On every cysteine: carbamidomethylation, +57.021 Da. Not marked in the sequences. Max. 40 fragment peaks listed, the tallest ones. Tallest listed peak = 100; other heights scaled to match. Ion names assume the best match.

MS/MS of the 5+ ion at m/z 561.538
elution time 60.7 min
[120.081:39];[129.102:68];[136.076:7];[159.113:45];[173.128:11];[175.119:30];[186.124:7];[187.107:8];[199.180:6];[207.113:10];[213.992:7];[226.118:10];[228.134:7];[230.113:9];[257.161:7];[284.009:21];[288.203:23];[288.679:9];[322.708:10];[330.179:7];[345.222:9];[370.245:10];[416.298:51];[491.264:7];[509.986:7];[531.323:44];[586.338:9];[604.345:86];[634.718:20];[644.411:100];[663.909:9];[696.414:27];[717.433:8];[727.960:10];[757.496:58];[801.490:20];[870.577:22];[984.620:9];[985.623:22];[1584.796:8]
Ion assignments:
y1 +R	175.119
y2 +L	288.203
y3 +K	416.298
y4 +D	531.323
y5 +L	644.411
y5²⁺	322.708
y6 +L	757.496
y7 +L	870.577
y8 +N	984.620
y11²⁺ +TQL	663.909
y12²⁺ +K	727.960
y13²⁺ +F	801.490
y18³⁺	696.414
b3 +AGK	257.161
b4 +L	370.245
b6 +SF	604.345
b7 +I	717.433
b3-H2O²⁺	120.081
b6-H2O	586.338
internal SV-CO	159.113
internal GK	186.124
internal SV	187.107
internal LN	228.134
internal TQ	230.113
Possible sequences:
1. AGKLSFISVGNKFKTQLNLLLDKLR [confident, 99%]
Molecular formula: C129H219N35O34; Protein: Unconventional myosin-VI (MYO6, Q9UM54); Organism: Homo sapiens; Precursor neutral mass: 2802.654 Da; Residues the ladder does not order: A1-K3, S5-F6, S8-K12, T15-L17

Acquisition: Sample from Homo sapiens. Digestion enzyme: trypsin. Fragmentation mode: HCD.